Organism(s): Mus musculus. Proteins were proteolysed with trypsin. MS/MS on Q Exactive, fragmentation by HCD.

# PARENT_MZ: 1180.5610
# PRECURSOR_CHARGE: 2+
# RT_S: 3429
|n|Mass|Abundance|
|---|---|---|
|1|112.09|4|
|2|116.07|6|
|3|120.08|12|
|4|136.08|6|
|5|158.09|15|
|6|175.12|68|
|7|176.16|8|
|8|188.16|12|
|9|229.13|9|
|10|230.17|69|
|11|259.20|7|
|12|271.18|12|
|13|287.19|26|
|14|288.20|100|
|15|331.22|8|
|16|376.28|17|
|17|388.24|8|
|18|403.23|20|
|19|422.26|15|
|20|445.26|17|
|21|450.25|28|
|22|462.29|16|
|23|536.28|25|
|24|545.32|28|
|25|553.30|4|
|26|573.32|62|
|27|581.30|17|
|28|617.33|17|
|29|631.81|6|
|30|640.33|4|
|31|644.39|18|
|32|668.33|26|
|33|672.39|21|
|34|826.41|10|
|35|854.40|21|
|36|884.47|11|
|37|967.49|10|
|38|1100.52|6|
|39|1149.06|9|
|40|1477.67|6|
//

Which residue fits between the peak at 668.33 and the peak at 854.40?
Gap of 186.07 observed, consistent with residue mass 186.08 for tryptophan (W).

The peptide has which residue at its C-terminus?
R (arginine).

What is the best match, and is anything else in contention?
[TMT6plex]-GYMSWITQGEVM[Oxidation]DVDDLR
Reliability: 99%

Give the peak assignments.
- 112.09: immonium R-NH3
- 136.08: immonium Y
- 158.09: y1-NH3
- 175.12: y1
- 230.17: whole tag
- 259.20: a1
- 271.18: y2-NH3
- 287.19: b1
- 288.20: y2
- 403.23: y3
- 422.26: a2
- 450.25: b2
- 553.30: a3
- 581.30: b3
- 617.33: y5
- 640.33: a4
- 668.33: b4
- 826.41: a5
- 854.40: b5
- 967.49: b6
- 1100.52: y10-CH4SO

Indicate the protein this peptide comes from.
Voltage-dependent L-type calcium channel subunit alpha-1S (Cacna1s, Q02789), residues 365 to 382.

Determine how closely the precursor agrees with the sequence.
The calculated m/z comes out at 1180.5586, for an error of +2.0 ppm.

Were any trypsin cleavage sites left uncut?
Zero missed sites.

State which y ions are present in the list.
y1, y2, y3 and y5.